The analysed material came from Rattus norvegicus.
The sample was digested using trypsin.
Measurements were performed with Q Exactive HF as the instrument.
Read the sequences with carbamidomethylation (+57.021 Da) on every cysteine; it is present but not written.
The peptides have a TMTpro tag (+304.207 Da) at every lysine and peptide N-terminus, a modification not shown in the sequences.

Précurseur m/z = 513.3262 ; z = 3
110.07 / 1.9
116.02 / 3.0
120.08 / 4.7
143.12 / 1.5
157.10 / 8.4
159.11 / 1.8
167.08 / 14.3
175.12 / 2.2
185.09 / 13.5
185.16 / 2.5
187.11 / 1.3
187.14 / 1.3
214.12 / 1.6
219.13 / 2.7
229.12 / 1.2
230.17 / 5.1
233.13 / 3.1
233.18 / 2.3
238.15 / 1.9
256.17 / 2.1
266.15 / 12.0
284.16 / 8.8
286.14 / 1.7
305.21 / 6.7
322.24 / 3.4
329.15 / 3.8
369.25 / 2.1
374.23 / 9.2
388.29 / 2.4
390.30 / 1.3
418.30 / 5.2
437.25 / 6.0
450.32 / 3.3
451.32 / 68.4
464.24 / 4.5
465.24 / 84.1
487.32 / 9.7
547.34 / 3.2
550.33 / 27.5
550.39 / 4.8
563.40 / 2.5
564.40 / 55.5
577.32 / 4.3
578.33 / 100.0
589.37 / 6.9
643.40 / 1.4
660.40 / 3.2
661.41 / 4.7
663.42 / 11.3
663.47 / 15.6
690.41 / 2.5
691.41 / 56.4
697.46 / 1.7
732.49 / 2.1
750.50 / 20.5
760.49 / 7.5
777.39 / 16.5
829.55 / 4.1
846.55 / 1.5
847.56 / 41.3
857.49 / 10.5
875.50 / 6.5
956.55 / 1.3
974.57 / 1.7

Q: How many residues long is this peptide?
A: 8 amino acid residues.

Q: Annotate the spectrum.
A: 451.32 y(1) +K, 564.40 y(2) +I, 663.47 y(3) +V, 750.50 y(4) +S, 847.56 y(5) +P, 465.24 b(1) +C, 578.33 b(2) +I, 691.41 b(3) +I, 875.50 b(5) +PS, 974.57 b(6) +V, 732.49 y(4)-H2O, 829.55 y(5)-H2O, 857.49 b(5)-H2O, 956.55 b(6)-H2O, 437.25 a(1), 550.33 a(2), 663.42 a(3), 157.10 int PS-CO, 159.11 int SV-CO, 167.08 int PS-H2O, 185.09 int PS, 187.11 int SV, 266.15 int PSV-H2O, 284.16 int PSV, 305.21 whole tag

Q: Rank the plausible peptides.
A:
1. CIIPSVIK (confident, 99%)

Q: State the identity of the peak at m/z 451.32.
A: The signal at m/z 451.32 is annotated y(1): the last residue (K), charge 1+.

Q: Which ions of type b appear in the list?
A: b1, b2, b3, b5 and b6.